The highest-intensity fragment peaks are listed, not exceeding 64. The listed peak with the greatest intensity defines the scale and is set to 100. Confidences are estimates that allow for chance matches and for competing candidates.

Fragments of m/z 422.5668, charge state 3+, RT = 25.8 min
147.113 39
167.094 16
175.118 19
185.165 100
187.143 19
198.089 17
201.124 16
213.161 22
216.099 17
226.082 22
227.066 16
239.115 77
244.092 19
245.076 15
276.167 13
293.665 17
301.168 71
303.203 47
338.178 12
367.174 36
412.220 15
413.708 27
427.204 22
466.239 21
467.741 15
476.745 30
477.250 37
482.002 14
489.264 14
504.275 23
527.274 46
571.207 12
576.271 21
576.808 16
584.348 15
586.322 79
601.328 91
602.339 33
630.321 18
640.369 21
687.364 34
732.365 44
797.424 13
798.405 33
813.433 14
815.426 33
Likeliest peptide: LVTHQTPADGVK
Posterior probability: 99%
Theoretical neutral mass: 1264.6776 Da
Matched intensity: 45%
Cleavages seen: 9 of 11
From protein: Succinate--CoA ligase [GDP-forming] subunit beta, mitochondrial (BV898_02913, A0A1W0X724)
Residues: 1209-1220
Protein's organism: Hypsibius exemplaris
Measured neutral mass: 1264.679 Da
Residues the ladder does not order: A8-D9, G10-V11
Matched peaks: {"y1": 147.113, "a2": 185.165, "b2": 213.161, "int(ADG)": 244.092, "y6(2+)": 293.665, "y3": 303.203, "int(THQ)": 367.174, "int(VTHQ)": 466.239, "y9-H2O(2+)": 467.741, "y9(2+)": 476.745, "y5": 489.264, "y10(2+)": 527.274, "y11(2+)": 576.808, "y6": 586.322, "y7": 687.364, "y8-H2O": 797.424, "y8-NH3": 798.405, "y8": 815.426}

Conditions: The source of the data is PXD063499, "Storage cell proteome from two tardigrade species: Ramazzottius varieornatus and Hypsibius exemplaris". The study's record names Ramazzottius varieornatus and Hypsibius exemplaris. Proteolysis was carried out with trypsin. MS instrument: Orbitrap Exploris 480 | fragmentation: HCD.